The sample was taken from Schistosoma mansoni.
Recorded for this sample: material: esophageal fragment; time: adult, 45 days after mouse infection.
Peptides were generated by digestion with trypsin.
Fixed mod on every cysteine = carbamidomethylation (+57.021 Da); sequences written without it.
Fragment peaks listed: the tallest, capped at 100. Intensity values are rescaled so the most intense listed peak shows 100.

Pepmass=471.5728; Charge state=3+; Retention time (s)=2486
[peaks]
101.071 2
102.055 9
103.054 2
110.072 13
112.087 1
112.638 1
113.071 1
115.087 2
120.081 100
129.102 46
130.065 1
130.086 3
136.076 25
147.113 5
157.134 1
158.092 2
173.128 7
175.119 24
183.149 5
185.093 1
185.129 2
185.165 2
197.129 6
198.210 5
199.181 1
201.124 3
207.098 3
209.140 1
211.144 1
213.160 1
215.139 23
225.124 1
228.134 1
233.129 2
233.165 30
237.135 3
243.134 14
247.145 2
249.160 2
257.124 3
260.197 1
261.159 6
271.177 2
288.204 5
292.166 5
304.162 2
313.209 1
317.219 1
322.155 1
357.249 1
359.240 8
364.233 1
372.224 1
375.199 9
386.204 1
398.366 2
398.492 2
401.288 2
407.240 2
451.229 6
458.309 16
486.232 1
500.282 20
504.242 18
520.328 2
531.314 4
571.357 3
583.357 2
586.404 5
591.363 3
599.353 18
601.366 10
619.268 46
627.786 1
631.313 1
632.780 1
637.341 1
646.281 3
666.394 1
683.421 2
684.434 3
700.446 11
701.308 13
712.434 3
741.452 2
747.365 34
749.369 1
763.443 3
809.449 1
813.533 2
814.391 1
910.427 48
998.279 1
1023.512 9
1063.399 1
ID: FLEIYKDEAER, probability 0.99
Calculated mass: 1411.6983 Da; Error: -1.3 ppm; Neutral mass: 1411.697 Da; Residues the ladder does not order: F1-L2
Ion assignments:
m/z 175.119: y1
m/z 304.162: y2
m/z 375.199: y3
m/z 504.242: y4
m/z 619.268: y5
m/z 747.365: y6
m/z 910.427: y7
m/z 1023.512: y8
m/z 261.159: b2
m/z 158.092: y1-NH3
m/z 486.232: y4-H2O
m/z 233.165: a2
m/z 215.139: internal LE-CO
m/z 225.124: internal LE-H2O
m/z 243.134: internal LE
m/z 292.166: internal YK
m/z 102.055: imm E
m/z 112.087: imm R-NH3
m/z 120.081: imm F
m/z 136.076: imm Y
Further peaks fit a co-eluting peptide: RLTEVLNKGLIR [z=3] - y2 288.204, y3 401.288, y4 458.309, b4 500.282, y5 586.404, b5 599.353, y6 700.446, b6 712.434, y7 813.533